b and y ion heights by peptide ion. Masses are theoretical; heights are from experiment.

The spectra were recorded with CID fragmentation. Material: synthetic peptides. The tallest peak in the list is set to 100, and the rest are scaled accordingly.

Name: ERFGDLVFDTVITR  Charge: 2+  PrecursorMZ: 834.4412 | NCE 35
1063.615 | 100 <y9>; 589.367 | 93 <y5>;
769.920 | 87 <y13(2+)>; 1079.516 | 82 <b9>;
605.268 | 76 <b5>; 590.785 | 17 <b10(2+)>;
817.420 | 14 <b7>; 950.531 | 14 <y8>;
718.352 | 13 <b6>; 851.462 | 13 <y7>;
1382.731 | 12 <y12>; 704.394 | 11 <y6>;
1178.642 | 10 <y10>; 488.319 | 9 <y4>;
964.489 | 6 <b8>; 490.241 | 5 <b4>;
696.862 | 5 <b12(2+)>; 1235.663 | 4 <y11>;
286.151 | 3 <b2>; 540.261 | 3 <b9(2+)>;
747.385 | 3 <b13(2+)>; 433.219 | 2 <b3>;
475.769 | 2 <y8(2+)>; 532.311 | 2 <y9(2+)>;
618.335 | 2 <y11(2+)>; 640.320 | 2 <b11(2+)>;
389.251 | 1 <y3>

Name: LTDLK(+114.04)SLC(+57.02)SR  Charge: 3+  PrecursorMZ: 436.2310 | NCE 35
546.777 | 100 <y8(2+)>; 422.182 | 97 <y3>;
597.301 | 45 <y9(2+)>; 622.298 | 35 <y5>;
215.139 | 24 <b2>; 311.652 | 23 <y5(2+)>;
343.198 | 19 <b5(2+)>; 330.166 | 17 <b3>;
443.250 | 16 <b4>; 489.263 | 16 <y7(2+)>;
535.266 | 16 <y4>; 262.151 | 12 <y2>;
685.388 | 12 <b5>; 268.136 | 7 <y4(2+)>;
772.420 | 6 <b6>; 523.271 | 4 <b8(2+)>;
175.119 | 3 <y1>; 211.594 | 3 <y3(2+)>;
386.714 | 3 <b6(2+)>

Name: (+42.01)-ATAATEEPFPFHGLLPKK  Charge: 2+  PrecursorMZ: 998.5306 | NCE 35
1280.751 | 100 <y11>; 1624.801 | 38 <b15>;
1036.630 | 32 <y9>; 372.261 | 21 <y3>;
1409.794 | 17 <y12>; 357.177 | 15 <b4>;
655.450 | 15 <y6>; 820.446 | 13 <y14(2+)>;
855.964 | 10 <y15(2+)>; 891.483 | 10 <y16(2+)>;
942.007 | 10 <y17(2+)>; 1341.611 | 10 <b12>;
1511.717 | 10 <b14>; 458.225 | 9 <b5>;
792.509 | 9 <y7>; 1538.837 | 8 <y13>;
1639.884 | 8 <y14>; 485.345 | 7 <y4>;
716.310 | 5 <b7>; 286.140 | 4 <b3>;
1183.699 | 4 <y10>; 587.267 | 3 <b6>;
640.879 | 3 <y11(2+)>; 705.401 | 3 <y12(2+)>;
1398.632 | 3 <b13>; 1849.948 | 3 <b17>;
598.429 | 2 <y5>; 756.362 | 2 <b14(2+)>;
769.922 | 2 <y13(2+)>; 813.362 | 2 <b8>;
925.478 | 2 <b17(2+)>; 939.577 | 2 <y8>;
1204.552 | 2 <b11>; 1710.921 | 2 <y15>;
518.819 | 1 <y9(2+)>; 960.431 | 1 <b9>

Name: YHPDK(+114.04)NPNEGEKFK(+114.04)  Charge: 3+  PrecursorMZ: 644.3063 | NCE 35
815.895 | 100 <y12(2+)>; 301.130 | 56 <b2>;
722.383 | 24 <y5>; 531.764 | 19 <y8(2+)>;
605.268 | 14 <b9(2+)>; 869.390 | 10 <b6>;
851.426 | 8 <y6>; 835.882 | 6 <b13(2+)>;
408.224 | 4 <y2>; 536.319 | 4 <y3>;
709.855 | 4 <y10(2+)>; 261.156 | 3 <y1>;
540.747 | 3 <b8(2+)>; 588.786 | 3 <y9(2+)>;
1062.521 | 3 <y8>; 483.725 | 2 <b7(2+)>;
513.209 | 2 <b4>; 633.779 | 2 <b10(2+)>;
665.362 | 2 <y4>; 755.347 | 2 <b5>;
762.347 | 2 <b12(2+)>; 767.368 | 2 <y11(2+)>;
884.424 | 2 <y13(2+)>; 426.217 | 1 <y6(2+)>;
698.300 | 1 <b11(2+)>; 965.469 | 1 <y7>;
966.443 | 1 <b7>

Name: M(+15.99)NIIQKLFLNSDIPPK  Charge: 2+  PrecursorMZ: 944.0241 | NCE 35
341.218 | 100 <y3>; 1546.830 | 91 <b13>;
1433.746 | 77 <b12>; 454.302 | 55 <y4>;
1030.557 | 50 <y9>; 1143.641 | 45 <y10>;
857.491 | 41 <b7>; 883.488 | 41 <y8>;
770.404 | 36 <y7>; 813.485 | 36 <y14(2+)>;
1117.644 | 27 <b9>; 1271.736 | 27 <y11>;
1399.794 | 27 <y12>; 375.170 | 23 <b3>;
1004.560 | 23 <b8>; 1512.878 | 23 <y13>;
756.943 | 18 <y13(2+)>; 870.971 | 18 <b15(2+)>;
488.254 | 14 <b4>; 616.312 | 14 <b5>;
656.361 | 14 <y6>; 717.376 | 14 <b12(2+)>;
442.248 | 9 <y8(2+)>; 569.329 | 9 <y5>;
572.324 | 9 <y10(2+)>; 700.401 | 9 <y12(2+)>;
744.407 | 9 <b6>; 773.919 | 9 <b13(2+)>;
822.445 | 9 <b14(2+)>; 1231.687 | 9 <b10>;
636.372 | 5 <y11(2+)>; 1740.935 | 5 <b15>

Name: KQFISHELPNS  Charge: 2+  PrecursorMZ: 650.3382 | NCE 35
597.817 | 100 <b10(2+)>; 983.531 | 49 <b8>;
540.795 | 26 <b9(2+)>; 317.146 | 21 <y3>;
1080.584 | 14 <b9>; 783.363 | 7 <y7>;
870.447 | 7 <b7>; 517.313 | 5 <b4>;
1171.574 | 5 <y10>; 430.230 | 4 <y4>;
741.404 | 4 <b6>; 1043.516 | 4 <y9>;
492.269 | 3 <b8(2+)>; 604.345 | 3 <b5>;
696.331 | 3 <y6>; 257.161 | 2 <b2>;
586.291 | 2 <y10(2+)>; 896.447 | 2 <y8>;
220.093 | 1 <y2>

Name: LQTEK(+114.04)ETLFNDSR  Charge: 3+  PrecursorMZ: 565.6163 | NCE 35
727.350 | 100 <y11(2+)>; 638.289 | 57 <y5>;
491.221 | 24 <y4>; 529.280 | 16 <b8(2+)>;
262.151 | 14 <y2>; 242.150 | 13 <b2>;
717.349 | 9 <b11(2+)>; 751.373 | 9 <y6>;
472.240 | 7 <b4>; 676.826 | 7 <y10(2+)>;
319.648 | 6 <y5(2+)>; 377.178 | 6 <y3>;
602.814 | 6 <b9(2+)>; 612.304 | 6 <y9(2+)>;
376.190 | 4 <y6(2+)>; 426.714 | 4 <y7(2+)>;
343.198 | 3 <b3>; 843.421 | 3 <b6>;
852.421 | 3 <y7>; 944.468 | 3 <b7>;
1057.552 | 3 <b8>; 714.378 | 2 <b5>;
791.379 | 2 <y12(2+)>; 422.214 | 1 <b6(2+)>;
659.836 | 1 <b10(2+)>